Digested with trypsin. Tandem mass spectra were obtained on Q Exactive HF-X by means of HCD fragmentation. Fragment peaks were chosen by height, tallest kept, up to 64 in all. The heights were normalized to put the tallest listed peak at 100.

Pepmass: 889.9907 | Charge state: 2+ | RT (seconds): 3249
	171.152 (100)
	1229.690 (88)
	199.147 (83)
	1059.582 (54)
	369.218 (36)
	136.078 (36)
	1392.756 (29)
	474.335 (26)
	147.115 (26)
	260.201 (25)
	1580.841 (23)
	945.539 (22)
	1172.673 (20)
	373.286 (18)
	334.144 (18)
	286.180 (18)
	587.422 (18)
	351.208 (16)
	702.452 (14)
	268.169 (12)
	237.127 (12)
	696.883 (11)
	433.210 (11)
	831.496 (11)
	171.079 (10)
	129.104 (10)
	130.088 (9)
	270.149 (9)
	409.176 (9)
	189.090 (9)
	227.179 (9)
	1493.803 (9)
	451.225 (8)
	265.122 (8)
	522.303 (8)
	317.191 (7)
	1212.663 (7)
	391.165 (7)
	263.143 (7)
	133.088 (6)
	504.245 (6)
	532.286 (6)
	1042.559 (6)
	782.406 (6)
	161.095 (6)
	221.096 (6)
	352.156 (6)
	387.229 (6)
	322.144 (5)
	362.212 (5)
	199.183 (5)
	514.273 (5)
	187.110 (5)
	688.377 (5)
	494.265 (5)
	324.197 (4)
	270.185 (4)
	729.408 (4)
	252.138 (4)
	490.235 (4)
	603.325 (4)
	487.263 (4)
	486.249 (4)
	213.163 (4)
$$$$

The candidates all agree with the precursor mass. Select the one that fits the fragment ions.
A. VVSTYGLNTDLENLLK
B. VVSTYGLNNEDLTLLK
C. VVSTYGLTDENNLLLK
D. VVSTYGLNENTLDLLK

VVSTYGLNNEDLTLLK, listed as B. Matched b and y ions per candidate: 14 for A, 18 for B, 13 for C and 15 for D.

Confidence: near certain, 99%
Explained peaks: a2 = 171.15, y11 = 1229.69, b2 = 199.15, y9 = 1059.58, b4-H2O = 369.22, Y immonium = 136.08, y12 = 1392.76, y4 = 474.34, y1 = 147.12, y2 = 260.20, y14 = 1580.84, y8 = 945.54, y10 = 1172.67, y3 = 373.29, internal STY-H2O = 334.14, b3 = 286.18, y5 = 587.42, y6 = 702.45, b3-H2O = 268.17, internal TY-CO = 237.13, y12(2+) = 696.88, y7 = 831.50, internal ST-H2O = 171.08, y1-H2O = 129.10, y1-NH3 = 130.09, internal STYG = 409.18, internal ST = 189.09, internal LL = 227.18, y13 = 1493.80, internal VSTY = 451.23, internal TY = 265.12, y11-NH3 = 1212.66, b5-H2O = 532.29, y9-NH3 = 1042.56, y14-NH3(2+) = 782.41, internal ST-CO = 161.10, internal YG = 221.10, internal STY = 352.16, b4 = 387.23, internal TYG = 322.14, internal LL-CO = 199.18, internal VS = 187.11